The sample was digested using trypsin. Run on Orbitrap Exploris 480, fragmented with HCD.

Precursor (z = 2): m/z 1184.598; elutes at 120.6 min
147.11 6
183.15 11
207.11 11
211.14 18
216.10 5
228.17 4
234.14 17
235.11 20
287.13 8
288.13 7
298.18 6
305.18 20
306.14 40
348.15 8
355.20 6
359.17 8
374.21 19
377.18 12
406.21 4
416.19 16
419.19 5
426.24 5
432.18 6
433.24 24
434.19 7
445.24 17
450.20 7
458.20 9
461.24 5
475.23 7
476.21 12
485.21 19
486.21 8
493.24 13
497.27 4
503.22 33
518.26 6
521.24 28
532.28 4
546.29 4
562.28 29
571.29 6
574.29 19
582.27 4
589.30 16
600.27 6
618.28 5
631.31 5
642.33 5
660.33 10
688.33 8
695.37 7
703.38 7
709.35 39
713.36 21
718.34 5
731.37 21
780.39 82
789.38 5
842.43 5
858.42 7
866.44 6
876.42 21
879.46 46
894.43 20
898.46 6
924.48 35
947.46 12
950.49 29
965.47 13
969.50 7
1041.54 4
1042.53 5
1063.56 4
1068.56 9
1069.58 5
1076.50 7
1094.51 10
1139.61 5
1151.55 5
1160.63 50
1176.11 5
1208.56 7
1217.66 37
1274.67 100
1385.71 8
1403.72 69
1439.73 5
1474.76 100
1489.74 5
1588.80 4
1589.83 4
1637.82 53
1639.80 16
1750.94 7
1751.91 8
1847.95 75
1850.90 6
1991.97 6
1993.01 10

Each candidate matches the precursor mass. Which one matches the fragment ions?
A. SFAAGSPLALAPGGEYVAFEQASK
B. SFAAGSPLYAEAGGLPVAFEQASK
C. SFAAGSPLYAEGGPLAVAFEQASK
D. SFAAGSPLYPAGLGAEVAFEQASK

Answer C: SFAAGSPLYAEGGPLAVAFEQASK. Ion matches (b and y): 21 for A, 26 for B, 30 for C and 22 for D.

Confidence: 0.99
Ions assigned:
- y1, 147.11
- y2, 234.14
- y3, 305.18
- y4, 433.24
- y5, 562.28
- y6, 709.35
- y7, 780.39
- y8, 879.46
- y9, 950.49
- y11, 1160.63
- y12, 1217.66
- y13, 1274.67
- y14, 1403.72
- y15, 1474.76
- y16, 1637.82
- y18, 1847.95
- y18²⁺, 924.48
- b2, 235.11
- b3, 306.14
- b4, 377.18
- b6, 521.24
- b7, 618.28
- b8, 731.37
- b9, 894.43
- b10, 965.47
- b11, 1094.51
- b12, 1151.55
- b13, 1208.56
- b16, 1489.74
- b17, 1588.80
- y14-H2O, 1385.71
- b3-H2O, 288.13
- b4-H2O, 359.17
- b5-H2O, 416.19
- b6-H2O, 503.22
- b7-H2O, 600.27
- b8-H2O, 713.36
- b9-H2O, 876.42
- b10-H2O, 947.46
- b11-H2O, 1076.50
- a2, 207.11
- a6, 493.24
- a8, 703.38
- a9, 866.44
- PL-CO internal, 183.15
- PL internal, 211.14
- AGS internal, 216.10
- QAS internal, 287.13
- SPL internal, 298.18
- AFE internal, 348.15
- GSPL internal, 355.20
- PLY internal, 374.21
- PLYA internal, 445.24
- SPLY internal, 461.24
- AFEQ internal, 476.21
- PLYAE internal, 574.29
- PLYAEG internal, 631.31